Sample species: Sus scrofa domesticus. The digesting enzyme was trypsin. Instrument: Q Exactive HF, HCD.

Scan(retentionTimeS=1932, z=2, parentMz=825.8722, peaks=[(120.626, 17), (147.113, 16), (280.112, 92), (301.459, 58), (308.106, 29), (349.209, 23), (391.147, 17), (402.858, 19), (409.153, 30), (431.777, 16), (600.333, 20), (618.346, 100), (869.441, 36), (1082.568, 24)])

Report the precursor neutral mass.
In daltons, 1649.730, from (m/z − 1.00728) × 2.

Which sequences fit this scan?
C(cam)FTC(cam)NVNHPATTTK, 99%

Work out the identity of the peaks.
{"147.113": "y1+", "280.112": "a2+", "308.106": "b2+", "349.209": "y3+", "391.147": "b3-H2O+", "409.153": "b3+", "600.333": "y6-H2O+", "618.346": "y6+", "869.441": "y8+", "1082.568": "y10+"}

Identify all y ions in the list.
y1, y3, y6, y8 and y10.

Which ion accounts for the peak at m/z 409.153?
The ion b3+ gives the peak at m/z 409.153; it corresponds to the first 3 residues (CFT), charge 1+.

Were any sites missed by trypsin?
Missed sites: 0.

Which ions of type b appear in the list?
b2 and b3.